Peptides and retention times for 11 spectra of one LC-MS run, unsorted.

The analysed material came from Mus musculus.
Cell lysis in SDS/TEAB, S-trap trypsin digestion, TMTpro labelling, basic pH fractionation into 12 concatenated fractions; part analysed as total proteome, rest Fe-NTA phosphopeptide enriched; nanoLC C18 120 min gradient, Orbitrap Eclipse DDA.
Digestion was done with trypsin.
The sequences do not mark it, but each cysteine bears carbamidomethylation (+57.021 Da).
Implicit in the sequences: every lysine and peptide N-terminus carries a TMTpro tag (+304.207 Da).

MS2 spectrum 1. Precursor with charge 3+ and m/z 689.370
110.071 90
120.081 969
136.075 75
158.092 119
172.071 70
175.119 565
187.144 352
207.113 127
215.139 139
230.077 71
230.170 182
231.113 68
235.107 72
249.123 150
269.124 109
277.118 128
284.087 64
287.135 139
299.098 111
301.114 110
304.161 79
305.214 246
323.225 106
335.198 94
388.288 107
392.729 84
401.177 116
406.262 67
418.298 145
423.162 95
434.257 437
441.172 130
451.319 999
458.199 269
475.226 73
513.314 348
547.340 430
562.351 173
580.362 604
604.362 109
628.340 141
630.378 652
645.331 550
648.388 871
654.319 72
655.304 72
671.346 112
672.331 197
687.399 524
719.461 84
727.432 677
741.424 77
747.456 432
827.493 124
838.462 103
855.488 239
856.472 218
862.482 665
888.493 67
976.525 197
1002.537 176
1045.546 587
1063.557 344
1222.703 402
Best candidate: ELTVDNSFEFEK
Chance of being right: 0.99
Alternatives: nothing close
Ions assigned: 451.319 y1, 120.081 F immonium, 648.388 b3, 727.432 y3, 862.482 b5, 630.378 b3-H2O, 580.362 y2, 1045.546 b7-H2O, 434.257 b1, 747.456 b4, 547.340 b2, 187.144 internal LT-CO, 1063.557 b7, 305.214 tag ion, 856.472 y4, 976.525 b6, 562.351 y2-H2O, 249.123 internal FE-CO, 215.139 internal LT, 277.118 internal FE, 207.113 internal SF-CO, 838.462 y4-H2O, 719.461 a4, 235.107 internal SF, 230.077 internal DN, 406.262 a1
Eluted at 94.7 min

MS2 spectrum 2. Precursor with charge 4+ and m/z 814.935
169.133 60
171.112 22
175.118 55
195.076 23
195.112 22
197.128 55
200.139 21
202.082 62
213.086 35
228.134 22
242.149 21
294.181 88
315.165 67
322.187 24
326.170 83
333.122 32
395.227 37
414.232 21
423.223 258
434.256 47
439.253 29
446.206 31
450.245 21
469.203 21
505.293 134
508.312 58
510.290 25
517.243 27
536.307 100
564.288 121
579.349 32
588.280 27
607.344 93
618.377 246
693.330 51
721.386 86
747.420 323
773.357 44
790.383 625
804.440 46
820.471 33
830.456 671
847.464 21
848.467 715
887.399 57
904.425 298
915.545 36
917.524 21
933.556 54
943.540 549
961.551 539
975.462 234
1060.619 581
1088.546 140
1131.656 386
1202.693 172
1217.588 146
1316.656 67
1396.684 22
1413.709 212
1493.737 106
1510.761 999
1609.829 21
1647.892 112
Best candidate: EAIETIVAAMSNLVPPVELANPENQFR
Chance of being right: 0.99
Alternatives: nothing close
Ions assigned: 1510.761 y13, 848.467 b5, 830.456 b5-H2O, 790.383 y6, 1060.619 b7, 943.540 b6-H2O, 961.551 b6, 1131.656 b8, 747.420 b4, 904.425 y7, 423.223 internal PPVE, 618.377 b3, 975.462 y8, 1413.709 y12, 1202.693 b9, 1217.588 y10, 1088.546 y9, 505.293 b2, 564.288 y4, 1647.892 b13, 1493.737 y13-NH3, 536.307 internal PPVEL, 607.344 internal PPVELA, 294.181 internal VPP, 326.170 internal PVE, 1316.656 y11, 315.165 internal SNL, 202.082 internal SN, 169.133 internal VP-CO, 887.399 y7-NH3, 197.128 internal VP, 175.118 y1, 933.556 a6, 693.330 y5, 434.256 b1, 773.357 y6-NH3, 820.471 a5, 333.122 internal MSN, 446.206 internal MSNL, 439.253 internal PVEL, 510.290 internal PVELA, 322.187 y2, 228.134 internal NL, 171.112 internal VA, 1396.684 y12-NH3, 195.112 internal PP, 200.139 internal NL-CO, 242.149 internal VAA, 450.245 y3, 1609.829 y14, 469.203 internal PENQ, 414.232 internal SNLV
Eluted at 133.5 min

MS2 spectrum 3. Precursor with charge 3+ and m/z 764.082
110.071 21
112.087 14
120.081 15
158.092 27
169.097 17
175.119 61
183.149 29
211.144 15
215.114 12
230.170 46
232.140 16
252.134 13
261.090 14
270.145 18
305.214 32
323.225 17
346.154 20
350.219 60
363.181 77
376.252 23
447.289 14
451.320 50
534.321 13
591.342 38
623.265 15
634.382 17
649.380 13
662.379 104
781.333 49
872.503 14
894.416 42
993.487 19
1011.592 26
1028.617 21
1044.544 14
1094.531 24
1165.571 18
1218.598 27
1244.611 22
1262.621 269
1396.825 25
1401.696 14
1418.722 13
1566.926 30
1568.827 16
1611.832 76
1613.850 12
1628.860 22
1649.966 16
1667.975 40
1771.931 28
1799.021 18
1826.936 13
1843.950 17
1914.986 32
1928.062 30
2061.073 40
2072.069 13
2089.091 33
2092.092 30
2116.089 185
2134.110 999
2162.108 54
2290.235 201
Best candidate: AASGAPLRPATVLGTMEMGR
Chance of being right: 0.99
Alternatives: nothing close
Ions assigned: 1262.621 y12, 2290.235 precursor, 662.379 b5, 363.181 y3, 1611.832 y15-NH3, 175.119 y1, 781.333 y7, 894.416 y8, 1667.975 b15, 591.342 b4, 305.214 tag ion, 1914.986 y19, 1566.926 b14, 1928.062 b17, 183.149 internal PL-CO, 158.092 y1-NH3, 1011.592 b8-NH3, 1396.825 b12, 1094.531 y10, 376.252 b1, 1628.860 y15, 1244.611 y12-H2O, 1028.617 b8, 346.154 y3-NH3, 993.487 y9, 1165.571 y11, 1799.021 b16, 270.145 internal PAT, 634.382 a5, 169.097 internal AP, 1843.950 y18, 1649.966 b15-H2O, 232.140 y2, 211.144 internal PL, 623.265 y5, 112.087 R-NH3 immonium, 261.090 internal ME, 447.289 b2, 1401.696 y13-NH3, 252.134 internal PAT-H2O, 1826.936 y18-NH3, 534.321 b3, 649.380 b11^2, 1418.722 y13, 215.114 y2-NH3
Eluted at 87.0 min

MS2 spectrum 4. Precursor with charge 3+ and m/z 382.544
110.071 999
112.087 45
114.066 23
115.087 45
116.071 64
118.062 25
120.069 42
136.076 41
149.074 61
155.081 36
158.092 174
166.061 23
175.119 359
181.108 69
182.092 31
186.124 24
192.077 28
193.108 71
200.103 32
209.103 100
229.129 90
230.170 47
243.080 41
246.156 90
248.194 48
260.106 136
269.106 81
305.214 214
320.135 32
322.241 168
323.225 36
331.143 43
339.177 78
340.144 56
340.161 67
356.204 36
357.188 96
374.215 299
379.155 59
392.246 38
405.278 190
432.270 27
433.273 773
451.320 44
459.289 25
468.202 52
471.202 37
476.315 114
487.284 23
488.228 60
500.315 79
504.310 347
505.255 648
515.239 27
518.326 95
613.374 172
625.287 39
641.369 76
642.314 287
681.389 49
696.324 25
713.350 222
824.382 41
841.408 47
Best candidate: QAHMQAR
Chance of being right: 0.99
Alternatives: nothing close
Ions assigned: 110.071 H immonium, 433.273 b1, 505.255 y4, 175.119 y1, 504.310 b2, 374.215 y3, 642.314 y5, 713.350 y6, 305.214 tag ion, 405.278 a1, 158.092 y1-NH3, 613.374 a3, 260.106 internal MQ, 476.315 a2, 209.103 internal AH, 357.188 y3-NH3, 229.129 y2-NH3, 246.156 y2, 269.106 internal HM, 641.369 b3, 181.108 internal AH-CO, 488.228 y4-NH3, 340.144 internal AHM, 468.202 internal AHMQ, 112.087 R-NH3 immonium, 331.143 internal MQA, 625.287 y5-NH3, 356.204 y3-H2O, 200.103 internal QA, 696.324 y6-NH3, 487.284 b2-NH3
Eluted at 17.0 min

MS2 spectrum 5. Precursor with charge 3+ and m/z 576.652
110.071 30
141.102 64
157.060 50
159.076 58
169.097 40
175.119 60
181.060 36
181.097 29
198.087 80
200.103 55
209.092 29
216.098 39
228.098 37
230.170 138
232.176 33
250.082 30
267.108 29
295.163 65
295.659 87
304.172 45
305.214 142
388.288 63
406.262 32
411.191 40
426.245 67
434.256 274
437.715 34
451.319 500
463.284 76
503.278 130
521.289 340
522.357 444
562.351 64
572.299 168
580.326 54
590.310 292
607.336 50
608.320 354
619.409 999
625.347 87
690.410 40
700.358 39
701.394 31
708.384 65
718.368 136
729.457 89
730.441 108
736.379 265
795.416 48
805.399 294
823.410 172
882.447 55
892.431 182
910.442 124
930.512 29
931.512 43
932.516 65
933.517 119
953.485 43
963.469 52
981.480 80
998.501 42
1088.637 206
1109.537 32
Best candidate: ESSQSSAQPAK
Chance of being right: 0.99
Alternatives: nothing close
Ions assigned: 619.409 y3, 451.319 y1, 522.357 y2, 608.320 b3, 521.289 b2, 805.399 b5-H2O, 590.310 b3-H2O, 434.256 b1, 736.379 b4, 892.431 b6-H2O, 823.410 b5, 305.214 tag ion, 718.368 b4-H2O, 503.278 b2-H2O, 910.442 b6, 730.441 y4-NH3, 729.457 y4-H2O, 198.087 internal SQ-H2O, 981.480 b7, 708.384 a4, 141.102 internal PA-CO, 159.076 internal SA, 200.103 internal AQ, 882.447 a6, 580.326 a3, 963.469 b7-H2O, 795.416 a5, 953.485 a7, 169.097 internal PA, 216.098 internal SQ, 406.262 a1, 1109.537 b8
Eluted at 33.6 min

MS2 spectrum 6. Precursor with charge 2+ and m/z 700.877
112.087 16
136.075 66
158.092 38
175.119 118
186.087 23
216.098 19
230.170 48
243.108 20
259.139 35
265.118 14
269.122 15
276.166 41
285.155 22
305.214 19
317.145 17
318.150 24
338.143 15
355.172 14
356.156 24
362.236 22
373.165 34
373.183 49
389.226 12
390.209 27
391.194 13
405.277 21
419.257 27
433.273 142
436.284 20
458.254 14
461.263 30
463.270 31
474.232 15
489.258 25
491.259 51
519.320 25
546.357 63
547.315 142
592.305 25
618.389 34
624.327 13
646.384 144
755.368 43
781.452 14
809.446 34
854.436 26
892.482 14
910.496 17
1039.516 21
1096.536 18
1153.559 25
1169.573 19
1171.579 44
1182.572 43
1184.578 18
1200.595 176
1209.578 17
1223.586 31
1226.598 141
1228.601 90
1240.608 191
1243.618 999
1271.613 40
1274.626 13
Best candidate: GGQVYTTNTR
Chance of being right: 0.99
Alternatives: nothing close
Ions assigned: 646.384 b4, 547.315 b3, 175.119 y1, 136.075 Y immonium, 491.259 y4, 373.183 y3-NH3, 755.368 y6, 276.166 y2, 158.092 y1-NH3, 259.139 y2-NH3, 618.389 a4, 809.446 b5, 390.209 y3, 419.257 b2, 854.436 y7, 592.305 y5, 519.320 a3, 362.236 b1, 285.155 internal GQV, 1039.516 y9, 305.214 tag ion, 910.496 b6, 317.145 internal TTN, 112.087 R-NH3 immonium, 474.232 y4-NH3, 781.452 a5, 892.482 b6-H2O
Eluted at 33.9 min

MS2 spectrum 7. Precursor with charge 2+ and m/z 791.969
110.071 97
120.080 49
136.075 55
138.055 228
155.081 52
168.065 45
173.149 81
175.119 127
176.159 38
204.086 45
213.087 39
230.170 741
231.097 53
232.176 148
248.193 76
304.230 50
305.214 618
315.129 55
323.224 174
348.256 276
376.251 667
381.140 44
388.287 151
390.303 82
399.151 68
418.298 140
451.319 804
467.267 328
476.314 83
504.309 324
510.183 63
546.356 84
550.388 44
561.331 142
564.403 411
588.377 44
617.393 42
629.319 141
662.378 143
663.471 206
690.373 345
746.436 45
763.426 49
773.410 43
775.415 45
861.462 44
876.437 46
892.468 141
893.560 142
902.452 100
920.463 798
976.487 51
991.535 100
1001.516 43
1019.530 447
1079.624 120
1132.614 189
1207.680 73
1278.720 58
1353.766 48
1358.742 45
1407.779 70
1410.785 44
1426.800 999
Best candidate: AQGETEVLK
Chance of being right: 0.99
Alternatives: nothing close
Ions assigned: 451.319 y1, 920.463 b6, 376.251 b1, 305.214 tag ion, 1019.530 b7, 564.403 y2, 690.373 b4, 504.309 b2, 348.256 a1, 663.471 y3, 1132.614 b8, 662.378 a4, 561.331 b3, 893.560 y5, 892.468 a6, 1079.624 y7, 991.535 a7, 902.452 b6-H2O, 476.314 a2, 1207.680 y8, 315.129 internal QGE, 231.097 internal ET, 1001.516 b7-H2O, 773.410 b5-H2O, 213.087 internal ET-H2O
Eluted at 59.4 min

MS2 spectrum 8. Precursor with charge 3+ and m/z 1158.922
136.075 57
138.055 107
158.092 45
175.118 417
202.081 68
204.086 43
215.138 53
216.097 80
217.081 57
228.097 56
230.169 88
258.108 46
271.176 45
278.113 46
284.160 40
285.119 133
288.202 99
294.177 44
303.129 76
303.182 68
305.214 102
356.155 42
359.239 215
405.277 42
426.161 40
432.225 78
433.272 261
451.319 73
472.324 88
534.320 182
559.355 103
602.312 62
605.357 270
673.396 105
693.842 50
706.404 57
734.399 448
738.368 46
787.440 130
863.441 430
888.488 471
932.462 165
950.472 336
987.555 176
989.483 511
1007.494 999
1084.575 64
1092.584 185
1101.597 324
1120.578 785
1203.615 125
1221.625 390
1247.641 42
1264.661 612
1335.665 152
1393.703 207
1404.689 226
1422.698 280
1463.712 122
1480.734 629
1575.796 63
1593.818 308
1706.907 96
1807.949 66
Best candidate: QTAEESGITNSASSTLLSEYNVTNNSIALR
Chance of being right: 0.99
Alternatives: nothing close
Ions assigned: 1007.494 b7, 1120.578 b8, 1480.734 y13, 1264.661 y11, 989.483 b7-H2O, 888.488 y8, 734.399 b4, 863.441 b5, 175.118 y1, 1221.625 b9, 950.472 b6, 1101.597 y10, 1593.818 y14, 1422.698 b11, 605.357 b3, 433.272 b1, 1404.689 b11-H2O, 359.239 y3, 1393.703 y12, 1092.584 a8, 534.320 b2, 987.555 y9, 932.462 b6-H2O, 1335.665 b10, 285.119 internal TNS-H2O, 787.440 y7, 1203.615 b9-H2O, 1463.712 y13-NH3, 673.396 y6, 559.355 y5, 305.214 tag ion, 288.202 y2, 1706.907 y15, 472.324 y4, 216.097 internal TN, 303.129 internal TNS, 202.081 internal NS, 1807.949 y16, 1084.575 y10-NH3, 1575.796 y14-H2O, 706.404 a4, 136.075 Y immonium, 217.081 internal ES, 215.138 internal IT, 278.113 internal YN, 271.176 y2-NH3, 158.092 y1-NH3, 1247.641 y11-NH3, 405.277 a1
Eluted at 100.6 min

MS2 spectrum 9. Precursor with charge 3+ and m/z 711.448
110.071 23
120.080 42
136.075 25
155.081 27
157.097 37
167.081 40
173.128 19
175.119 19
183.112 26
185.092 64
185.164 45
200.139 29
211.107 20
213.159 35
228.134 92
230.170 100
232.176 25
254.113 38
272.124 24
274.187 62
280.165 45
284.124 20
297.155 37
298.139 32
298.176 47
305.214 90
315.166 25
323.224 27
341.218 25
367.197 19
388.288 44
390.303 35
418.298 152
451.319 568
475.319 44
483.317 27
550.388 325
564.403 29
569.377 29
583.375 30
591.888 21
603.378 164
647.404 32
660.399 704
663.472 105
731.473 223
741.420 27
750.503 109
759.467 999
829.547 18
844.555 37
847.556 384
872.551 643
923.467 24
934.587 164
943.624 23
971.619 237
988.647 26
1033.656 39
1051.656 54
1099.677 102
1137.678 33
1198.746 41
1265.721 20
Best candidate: LGQGVLVQVSPSLVK
Chance of being right: 0.99
Alternatives: nothing close
Ions assigned: 759.467 b5, 660.399 b4, 872.551 b6, 451.319 y1, 847.556 y5, 550.388 y2, 971.619 b7, 731.473 a5, 934.587 y6, 603.378 b3, 418.298 b1, 750.503 y4, 663.472 y3, 1099.677 b8, 228.134 internal VQ, 305.214 tag ion, 185.092 internal SP, 298.176 internal PSL, 280.165 internal PSL-H2O, 185.164 internal VL-CO, 475.319 b2, 1198.746 b9, 167.081 internal SP-H2O, 1033.656 y7, 254.113 internal SPS-H2O, 297.155 internal QVS-H2O, 844.555 a6, 157.097 internal GV, 213.159 internal VL, 390.303 a1, 200.139 internal VQ-CO, 341.218 internal LVQ, 315.166 internal QVS, 272.124 internal SPS, 943.624 a7, 829.547 y5-H2O
Eluted at 105.4 min

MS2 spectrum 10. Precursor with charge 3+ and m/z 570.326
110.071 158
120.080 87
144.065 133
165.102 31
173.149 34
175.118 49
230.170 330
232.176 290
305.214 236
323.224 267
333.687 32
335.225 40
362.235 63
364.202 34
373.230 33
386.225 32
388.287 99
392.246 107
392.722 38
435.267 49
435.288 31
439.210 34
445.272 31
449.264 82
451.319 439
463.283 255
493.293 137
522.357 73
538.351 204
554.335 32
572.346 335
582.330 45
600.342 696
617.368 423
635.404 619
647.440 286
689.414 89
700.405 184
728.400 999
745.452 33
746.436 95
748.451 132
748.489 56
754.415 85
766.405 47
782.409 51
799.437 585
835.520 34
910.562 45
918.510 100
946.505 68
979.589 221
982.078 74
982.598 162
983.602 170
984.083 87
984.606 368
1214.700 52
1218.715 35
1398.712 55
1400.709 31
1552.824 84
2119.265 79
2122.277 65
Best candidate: GTHQAFQPSK
Chance of being right: 0.99
Alternatives: nothing close
Ions assigned: 728.400 b4, 600.342 b3, 635.404 y3, 799.437 b5, 451.319 y1, 572.346 a3, 463.283 b2, 305.214 tag ion, 538.351 y2, 700.405 a4, 110.071 H immonium, 918.510 a6, 746.436 y4-NH3, 120.080 F immonium, 946.505 b6, 362.235 b1, 782.409 b5-NH3, 582.330 b3-H2O, 373.230 y4-H2O^2, 745.452 y4-H2O, 445.272 b2-H2O, 435.288 a2
Eluted at 43.2 min

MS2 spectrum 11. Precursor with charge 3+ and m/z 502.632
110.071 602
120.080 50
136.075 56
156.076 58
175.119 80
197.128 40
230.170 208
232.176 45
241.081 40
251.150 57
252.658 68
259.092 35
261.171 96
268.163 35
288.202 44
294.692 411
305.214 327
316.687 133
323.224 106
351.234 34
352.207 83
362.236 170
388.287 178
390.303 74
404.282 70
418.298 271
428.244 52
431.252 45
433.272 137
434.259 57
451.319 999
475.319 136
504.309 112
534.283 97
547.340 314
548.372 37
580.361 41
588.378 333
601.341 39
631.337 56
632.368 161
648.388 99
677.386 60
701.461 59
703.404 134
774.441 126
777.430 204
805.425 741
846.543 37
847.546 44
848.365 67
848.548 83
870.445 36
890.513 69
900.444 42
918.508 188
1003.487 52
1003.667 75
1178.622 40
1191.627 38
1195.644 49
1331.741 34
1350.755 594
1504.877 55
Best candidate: LEEELHK
Chance of being right: 0.90
Alternatives: nothing close
Ions assigned: 451.319 y1, 805.425 b4, 110.071 H immonium, 294.692 y2^2, 588.378 y2, 305.214 tag ion, 547.340 b2, 418.298 b1, 777.430 a4, 918.508 b5, 648.388 a3, 390.303 a1, 890.513 a5, 701.461 y3, 251.150 internal LH, 241.081 internal EE-H2O, 259.092 internal EE, 351.234 y3^2
Eluted at 63.5 min